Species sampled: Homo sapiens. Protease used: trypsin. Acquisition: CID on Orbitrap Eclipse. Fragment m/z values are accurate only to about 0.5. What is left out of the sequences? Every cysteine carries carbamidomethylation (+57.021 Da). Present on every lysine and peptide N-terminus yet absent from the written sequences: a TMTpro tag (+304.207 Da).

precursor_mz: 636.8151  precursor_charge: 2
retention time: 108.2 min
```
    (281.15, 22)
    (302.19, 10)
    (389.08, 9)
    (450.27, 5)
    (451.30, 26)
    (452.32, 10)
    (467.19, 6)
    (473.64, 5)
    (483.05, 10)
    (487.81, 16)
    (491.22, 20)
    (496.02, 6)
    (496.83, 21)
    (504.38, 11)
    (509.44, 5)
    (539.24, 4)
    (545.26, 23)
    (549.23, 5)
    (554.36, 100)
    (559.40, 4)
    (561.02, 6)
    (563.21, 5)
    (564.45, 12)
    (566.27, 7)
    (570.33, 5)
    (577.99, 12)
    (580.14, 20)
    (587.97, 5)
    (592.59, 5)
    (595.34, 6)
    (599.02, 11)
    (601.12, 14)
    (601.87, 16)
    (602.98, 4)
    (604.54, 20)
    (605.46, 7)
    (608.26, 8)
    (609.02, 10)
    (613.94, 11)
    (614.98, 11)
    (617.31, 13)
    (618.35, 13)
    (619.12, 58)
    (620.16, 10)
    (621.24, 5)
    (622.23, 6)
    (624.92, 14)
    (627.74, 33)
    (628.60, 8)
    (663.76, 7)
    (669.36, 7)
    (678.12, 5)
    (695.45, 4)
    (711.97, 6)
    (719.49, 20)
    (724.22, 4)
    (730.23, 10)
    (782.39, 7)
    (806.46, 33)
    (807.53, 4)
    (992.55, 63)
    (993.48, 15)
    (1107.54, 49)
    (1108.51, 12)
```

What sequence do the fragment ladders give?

The 2+ precursor at m/z 636.8151 corresponds to a neutral mass of 1271.616 Da.

y ladder (C-terminus first), start = water + proton (19.018):
y2 281.15: +262.13 = a gap that could be D + F, or D + M(+15.99), or M + M, or V + Y
y3 467.19: +186.04 = W
y4 554.36: +87.17 = S
y5 669.36: +115.00 = D
y6 782.39: +113.03 = L/I
Whole peptide (MH+) minus the last y ion: 490.23 = W with the terminal +304.21

Reading the b ions from the N-terminus, with a proton (1.007) as the start:
b1 491.22: +490.21 = W with the terminal +304.21
b2 604.54: +113.32 = L/I
b3 719.49: +114.95 = D
b4 806.46: +86.97 = S
b5 992.55: +186.09 = W
b6 1107.54: +114.99 = D
Last b ion to whole peptide (MH+, less water): 147.07 = F

Spectrum assigned to WLDSWDF (calc. 1271.615 Da). The steps do not tell L from I, so the letters chosen there are not shown by the ladders.

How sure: secure
Peak annotations: y4 554.36, b5 992.55, b6 1107.54, prec-H2O^2+ 627.74, b4 806.46, y2 281.15, b1 491.22, b2 604.54, b3 719.49, b5 isotope 993.48, b6 isotope 1108.51, y5 669.36, b2 isotope 605.46, y6 782.39, y3 467.19, b4 isotope 807.53